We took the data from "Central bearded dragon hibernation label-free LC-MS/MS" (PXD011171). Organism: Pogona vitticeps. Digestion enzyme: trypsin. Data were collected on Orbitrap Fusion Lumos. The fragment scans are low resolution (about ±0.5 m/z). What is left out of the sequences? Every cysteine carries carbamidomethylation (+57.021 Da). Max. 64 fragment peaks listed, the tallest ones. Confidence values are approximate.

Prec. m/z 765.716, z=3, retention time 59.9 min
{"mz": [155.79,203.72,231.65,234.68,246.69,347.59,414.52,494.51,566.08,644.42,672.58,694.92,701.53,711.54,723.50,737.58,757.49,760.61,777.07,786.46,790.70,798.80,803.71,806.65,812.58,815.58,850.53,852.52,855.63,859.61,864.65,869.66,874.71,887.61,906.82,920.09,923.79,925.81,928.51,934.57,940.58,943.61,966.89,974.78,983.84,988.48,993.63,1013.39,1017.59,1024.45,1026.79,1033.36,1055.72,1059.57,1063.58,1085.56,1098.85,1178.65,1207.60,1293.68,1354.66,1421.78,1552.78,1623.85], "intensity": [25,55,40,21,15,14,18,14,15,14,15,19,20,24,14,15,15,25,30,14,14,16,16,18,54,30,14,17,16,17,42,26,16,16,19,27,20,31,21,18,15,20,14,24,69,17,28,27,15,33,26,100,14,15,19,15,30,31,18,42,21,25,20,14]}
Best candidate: VMVDNLAMKDGQEGIEAFISK (prob. 0.99)
Mods: none
Formula: C99H163N25O33S2
Theoretical neutral mass: 2294.1287 Da
Intensity explained: 36%
Taxon: Pogona vitticeps
Neutral mass: 2294.126 Da
Stretches of unproven order: N5-L6, G11-Q12, G14-K21
Fragment matches: a6 (644.42), y13^2 (711.54), y14^2 (777.07), y15^2 (812.58), y8 (864.65), y17^2 (925.81), y18^2 (983.84), y9 (993.63), y19^2 (1033.36), y20^2 (1098.85), y11 (1178.65), y12 (1293.68), y13 (1421.78), y14 (1552.78), y15 (1623.85)